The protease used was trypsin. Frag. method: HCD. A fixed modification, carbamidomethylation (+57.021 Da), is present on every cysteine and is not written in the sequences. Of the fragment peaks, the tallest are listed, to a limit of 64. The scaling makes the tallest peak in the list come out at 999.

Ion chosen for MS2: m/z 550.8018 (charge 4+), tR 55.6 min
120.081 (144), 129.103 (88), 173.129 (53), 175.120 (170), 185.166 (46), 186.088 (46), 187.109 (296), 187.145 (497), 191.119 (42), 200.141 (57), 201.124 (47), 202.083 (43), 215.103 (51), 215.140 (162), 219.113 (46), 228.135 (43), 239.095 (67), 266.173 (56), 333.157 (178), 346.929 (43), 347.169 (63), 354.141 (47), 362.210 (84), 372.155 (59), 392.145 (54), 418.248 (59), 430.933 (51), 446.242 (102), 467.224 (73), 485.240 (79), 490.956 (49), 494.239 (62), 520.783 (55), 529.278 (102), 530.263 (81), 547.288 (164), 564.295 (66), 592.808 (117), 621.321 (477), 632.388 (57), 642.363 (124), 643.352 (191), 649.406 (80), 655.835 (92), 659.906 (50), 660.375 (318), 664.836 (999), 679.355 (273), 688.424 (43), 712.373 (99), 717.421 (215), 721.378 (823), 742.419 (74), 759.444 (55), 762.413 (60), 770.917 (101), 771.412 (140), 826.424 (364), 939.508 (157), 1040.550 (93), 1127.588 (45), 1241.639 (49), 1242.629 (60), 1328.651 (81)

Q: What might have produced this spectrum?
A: TLFANIVLSGGSTLFKGFGDR
Probability correct: 0.99

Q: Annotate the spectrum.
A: 664.836 (y13(2+)); 721.378 (y14(2+)); 187.145 (a2); 621.321 (y12(2+)); 826.424 (y7); 660.375 (b6); 679.355 (y6); 643.352 (b6-17); 333.157 (internal FAN); 175.120 (y1); 547.288 (b5); 215.140 (b2); 939.508 (y8); 120.081 (imm(F)); 771.412 (y15(2+) 13C); 642.363 (b6-18); 592.808 (y11(2+)); 446.242 (internal LFAN); 529.278 (b5-18); 770.917 (y15(2+)); 712.373 (y14-18(2+)); 1040.550 (y9); 655.835 (y13-18(2+)); 362.210 (b3); 530.263 (b5-17); 742.419 (b7-17); 564.295 (y10(2+)); 347.169 (y3); 494.239 (y4); 200.141 (internal NI-28); 759.444 (b7); 520.783 (y9(2+)); 173.129 (internal LS-28); 1241.639 (y12); 201.124 (internal LS); 186.088 (internal AN); 219.113 (internal FA); 1127.588 (y10); 228.135 (internal NI); 202.083 (internal SGG); 191.119 (internal FA-28)

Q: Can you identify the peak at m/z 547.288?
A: m/z 547.288 is identified as b5, representing the first 5 residues (TLFAN), charge 1+.

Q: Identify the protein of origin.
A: Beta-centractin (ACTR1B, P42025), residues 293 to 313.

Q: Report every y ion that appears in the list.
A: y1, y3, y4, y6, y7, y8, y9, y10, y11, y12, y13, y14 and y15.